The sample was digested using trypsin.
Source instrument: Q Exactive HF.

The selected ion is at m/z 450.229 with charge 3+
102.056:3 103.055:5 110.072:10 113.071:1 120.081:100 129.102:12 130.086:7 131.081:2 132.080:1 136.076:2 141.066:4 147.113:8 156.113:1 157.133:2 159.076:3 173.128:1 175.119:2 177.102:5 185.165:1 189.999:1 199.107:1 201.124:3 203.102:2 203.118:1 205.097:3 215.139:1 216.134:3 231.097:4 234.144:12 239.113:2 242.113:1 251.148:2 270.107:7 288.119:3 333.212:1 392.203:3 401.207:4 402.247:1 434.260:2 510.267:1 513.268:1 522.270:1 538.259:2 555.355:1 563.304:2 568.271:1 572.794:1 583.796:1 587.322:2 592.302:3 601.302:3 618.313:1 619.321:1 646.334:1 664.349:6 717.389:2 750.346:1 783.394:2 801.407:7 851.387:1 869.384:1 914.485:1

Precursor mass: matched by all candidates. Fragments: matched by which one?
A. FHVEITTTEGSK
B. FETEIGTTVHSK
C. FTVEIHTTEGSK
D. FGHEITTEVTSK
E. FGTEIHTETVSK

E, FGTEIHTETVSK. b and y ion matches: 3 for A, 3 for B, 3 for C, 8 for D and 13 for E.

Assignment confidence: 0.99
Marked peaks:
102.056 → immonium E
110.072 → immonium H
120.081 → immonium F
129.102 → y(1)-H2O
130.086 → y(1)-NH3
131.081 → internal GT-CO
141.066 → internal GT-H2O
147.113 → y(1)
159.076 → internal GT
173.128 → internal TV-CO
177.102 → a(2)
201.124 → internal TV
203.102 → internal TE-CO
205.097 → b(2)
216.134 → y(2)-H2O
231.097 → internal TE
234.144 → y(2)
239.113 → internal HT
251.148 → internal IH
270.107 → internal GTE-H2O
288.119 → internal GTE
333.212 → y(3)
392.203 → y(7)-H2O 2+
401.207 → y(7) 2+
434.260 → y(4)
513.268 → y(9)-H2O 2+
522.270 → y(9) 2+
563.304 → y(5)
572.794 → y(10) 2+
592.302 → y(11)-H2O 2+
601.302 → y(11) 2+
646.334 → y(6)-H2O
664.349 → y(6)
783.394 → y(7)-H2O
801.407 → y(7)
914.485 → y(8)